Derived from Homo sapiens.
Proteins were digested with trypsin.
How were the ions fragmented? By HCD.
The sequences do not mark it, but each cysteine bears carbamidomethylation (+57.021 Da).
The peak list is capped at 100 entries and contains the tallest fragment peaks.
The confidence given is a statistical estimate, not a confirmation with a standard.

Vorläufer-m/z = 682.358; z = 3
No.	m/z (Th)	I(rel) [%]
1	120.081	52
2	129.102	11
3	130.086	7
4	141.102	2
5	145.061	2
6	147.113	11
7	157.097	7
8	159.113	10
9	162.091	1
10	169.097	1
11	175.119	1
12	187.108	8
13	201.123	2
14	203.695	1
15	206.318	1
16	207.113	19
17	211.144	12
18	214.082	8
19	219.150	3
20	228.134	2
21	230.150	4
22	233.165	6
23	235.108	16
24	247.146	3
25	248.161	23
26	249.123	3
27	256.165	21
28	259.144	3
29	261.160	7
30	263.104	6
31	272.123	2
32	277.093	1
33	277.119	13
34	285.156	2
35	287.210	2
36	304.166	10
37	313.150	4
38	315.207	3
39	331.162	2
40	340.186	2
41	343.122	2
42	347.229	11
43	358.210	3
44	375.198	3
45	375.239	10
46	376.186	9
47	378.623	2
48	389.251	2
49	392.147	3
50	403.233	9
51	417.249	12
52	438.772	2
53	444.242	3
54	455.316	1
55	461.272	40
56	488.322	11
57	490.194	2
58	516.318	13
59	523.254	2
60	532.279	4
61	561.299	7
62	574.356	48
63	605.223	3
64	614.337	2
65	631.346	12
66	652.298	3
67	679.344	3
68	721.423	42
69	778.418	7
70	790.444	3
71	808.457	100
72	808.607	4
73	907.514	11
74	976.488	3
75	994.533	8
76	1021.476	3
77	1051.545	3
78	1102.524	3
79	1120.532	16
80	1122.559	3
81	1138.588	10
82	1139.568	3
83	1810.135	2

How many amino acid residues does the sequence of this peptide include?
19 residues.

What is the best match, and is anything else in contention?
VGVFLDFESGSVSFLNVTK (near certain)

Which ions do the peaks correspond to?
- immonium F, 120.081
- a(2), 129.102
- y(1)-NH3, 130.086
- internal SG, 145.061
- y(1), 147.113
- b(2), 157.097
- internal SV-CO, 159.113
- internal SV-H2O, 169.097
- internal SV, 187.108
- internal VT, 201.123
- internal SF-CO, 207.113
- internal VF-CO, 219.150
- internal LN, 228.134
- y(2)-H2O, 230.150
- internal FL-CO, 233.165
- internal SF, 235.108
- internal VF, 247.146
- y(2), 248.161
- internal FE-CO, 249.123
- b(3), 256.165
- internal FL, 261.160
- internal DF, 263.104
- internal FE, 277.119
- internal GVF, 304.166
- internal SGSV, 331.162
- y(3), 347.229
- a(4), 375.239
- internal FLD, 376.186
- internal DFE, 392.147
- b(4), 403.233
- internal GVFL, 417.249
- y(4)-NH3, 444.242
- y(4), 461.272
- a(5), 488.322
- b(5), 516.318
- internal FLDF, 523.254
- y(11)-NH3²⁺, 561.299
- y(5), 574.356
- b(6), 631.346
- y(6), 721.423
- b(7), 778.418
- y(7)-H2O, 790.444
- y(7), 808.457
- b(11)-H2O, 1120.532